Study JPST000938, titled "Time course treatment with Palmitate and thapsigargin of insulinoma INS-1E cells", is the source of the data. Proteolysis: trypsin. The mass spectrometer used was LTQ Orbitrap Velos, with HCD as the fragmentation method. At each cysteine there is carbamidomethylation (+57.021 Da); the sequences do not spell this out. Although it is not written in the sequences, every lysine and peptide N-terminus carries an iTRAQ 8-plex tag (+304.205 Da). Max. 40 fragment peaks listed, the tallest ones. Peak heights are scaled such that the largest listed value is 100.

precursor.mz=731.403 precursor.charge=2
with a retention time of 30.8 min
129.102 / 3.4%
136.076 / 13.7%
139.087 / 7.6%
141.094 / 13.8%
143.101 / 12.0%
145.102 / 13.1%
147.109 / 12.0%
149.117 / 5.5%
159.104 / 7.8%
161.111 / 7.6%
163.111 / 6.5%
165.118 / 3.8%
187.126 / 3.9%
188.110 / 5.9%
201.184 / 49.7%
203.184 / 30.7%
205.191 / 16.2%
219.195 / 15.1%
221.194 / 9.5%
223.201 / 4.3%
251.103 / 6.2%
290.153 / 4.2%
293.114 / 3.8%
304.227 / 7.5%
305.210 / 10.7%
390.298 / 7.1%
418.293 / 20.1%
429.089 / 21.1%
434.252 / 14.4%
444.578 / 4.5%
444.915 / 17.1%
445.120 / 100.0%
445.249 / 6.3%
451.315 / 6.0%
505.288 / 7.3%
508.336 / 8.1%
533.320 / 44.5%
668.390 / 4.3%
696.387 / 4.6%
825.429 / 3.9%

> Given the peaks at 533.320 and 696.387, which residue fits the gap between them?
The separation is 163.067, consistent with tyrosine (Y) at residue mass 163.063.

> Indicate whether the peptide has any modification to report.
No, none.

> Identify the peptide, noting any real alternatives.
IDYEEGK (very strong, 99%)

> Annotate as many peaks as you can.
Y immonium 136.076, tag ion 305.210, a1 390.298, b1 418.293, y1 451.315, y2 508.336, b2 533.320, a3 668.390, b3 696.387, b4 825.429

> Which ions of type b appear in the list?
b1, b2, b3 and b4.

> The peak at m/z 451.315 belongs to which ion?
Identity of m/z 451.315: y1 - the last residue (K), charge 1+.

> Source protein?
PHD finger protein 20-like protein 1 (Phf20l1, Q4V9H5, Rattus norvegicus), residues 36 to 42.

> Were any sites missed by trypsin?
No missed sites.